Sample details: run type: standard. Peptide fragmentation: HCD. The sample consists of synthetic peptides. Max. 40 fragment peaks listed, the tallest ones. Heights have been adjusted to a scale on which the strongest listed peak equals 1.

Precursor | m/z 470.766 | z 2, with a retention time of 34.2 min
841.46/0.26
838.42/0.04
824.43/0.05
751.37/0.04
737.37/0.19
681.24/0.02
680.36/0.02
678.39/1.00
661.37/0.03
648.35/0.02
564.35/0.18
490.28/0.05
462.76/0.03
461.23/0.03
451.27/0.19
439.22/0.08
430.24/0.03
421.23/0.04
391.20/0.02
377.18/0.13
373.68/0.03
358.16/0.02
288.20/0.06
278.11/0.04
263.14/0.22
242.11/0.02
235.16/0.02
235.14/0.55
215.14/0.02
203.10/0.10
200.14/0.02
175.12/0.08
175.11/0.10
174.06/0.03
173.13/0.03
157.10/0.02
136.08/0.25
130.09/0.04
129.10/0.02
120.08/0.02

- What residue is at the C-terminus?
  Arginine (R).

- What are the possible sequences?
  {"VYNIYIR": "99%"}

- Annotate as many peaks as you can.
  y1 +R	175.12
y2 +I	288.20
y3 +Y	451.27
y4 +I	564.35
y5 +N	678.39
y6 +Y	841.46
y6²⁺	421.23
b2 +VY	263.14
b3 +N	377.18
y5-NH3	661.37
y6-NH3	824.43
a2	235.14
int(YN)	278.11
int(YNI)	391.20
imm Y	136.08

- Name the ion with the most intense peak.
  The signal at m/z 678.39 corresponds to y5, namely the last 5 residues (NIYIR), charge 1+.

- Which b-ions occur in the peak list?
  b2 and b3.

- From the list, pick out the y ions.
  y1, y2, y3, y4, y5 and y6.